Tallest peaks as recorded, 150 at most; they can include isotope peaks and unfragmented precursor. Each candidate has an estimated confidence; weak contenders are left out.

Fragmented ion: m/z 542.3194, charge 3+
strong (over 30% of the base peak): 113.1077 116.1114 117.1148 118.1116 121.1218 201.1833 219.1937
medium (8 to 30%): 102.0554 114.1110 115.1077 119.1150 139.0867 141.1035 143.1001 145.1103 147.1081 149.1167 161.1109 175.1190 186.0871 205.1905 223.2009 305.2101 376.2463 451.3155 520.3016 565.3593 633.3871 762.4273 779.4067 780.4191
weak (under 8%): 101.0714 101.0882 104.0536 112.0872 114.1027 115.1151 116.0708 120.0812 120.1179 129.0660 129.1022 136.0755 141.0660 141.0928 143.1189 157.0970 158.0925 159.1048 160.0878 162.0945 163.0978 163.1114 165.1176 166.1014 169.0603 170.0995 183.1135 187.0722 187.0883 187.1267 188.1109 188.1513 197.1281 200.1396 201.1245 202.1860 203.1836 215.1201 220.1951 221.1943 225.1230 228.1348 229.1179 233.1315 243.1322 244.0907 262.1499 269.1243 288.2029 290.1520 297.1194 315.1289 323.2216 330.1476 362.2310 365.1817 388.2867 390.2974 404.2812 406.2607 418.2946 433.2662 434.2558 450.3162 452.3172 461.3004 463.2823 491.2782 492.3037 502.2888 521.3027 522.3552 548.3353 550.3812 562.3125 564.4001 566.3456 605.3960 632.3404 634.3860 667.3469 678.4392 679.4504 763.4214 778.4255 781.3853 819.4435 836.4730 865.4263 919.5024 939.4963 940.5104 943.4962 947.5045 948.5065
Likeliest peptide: (itraq8)-ASGLEGQLNK(itraq8)
Conf.: 99%
Modifications: an iTRAQ 8-plex tag on the N-terminus and an iTRAQ 8-plex tag on K10
Matched intensity: 57%
Bonds covered: 9 of 9
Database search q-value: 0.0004
Source protein: Lamin B2 (A0A3Q1FU67)
Neutral mass: 1623.936 Da
Order not shown by the fragments: none
Fragment matches:
Q immonium	101.0714
E immonium	102.0554
reporter	113.1077
reporter	114.1027
reporter	114.1110
reporter	115.1077
reporter	115.1151
reporter	116.1114
reporter	117.1148
reporter	118.1116
reporter	119.1150
reporter	120.1179
reporter	121.1218
internal-EGQ-H2O	297.1194
cleaved tag	305.2101
internal-EGQ	315.1289
b1	376.2463
y1	451.3155
y1 isotope	452.3172
b2	463.2823
a3	492.3037
b3-H2O	502.2888
b3	520.3016
b3 isotope	521.3027
y2-NH3	548.3353
y2	565.3593
b4	633.3871
b4 isotope	634.3860
y3	678.4392
b5	762.4273
b6	819.4435
b7	947.5045
b7 isotope	948.5065

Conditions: Taxonomy: Acanthochromis polyacanthus. The sample: material: whole brain; time: juvenile, 5 weeks old; extract: protein, tryptic peptides, SCX fractionated; mixed channels: control and elevated CO2 (short-term, long-term, inter-generational) for sensitive and tolerant parental phenotypes. Digestion: trypsin. Data acquired on Q Exactive HF.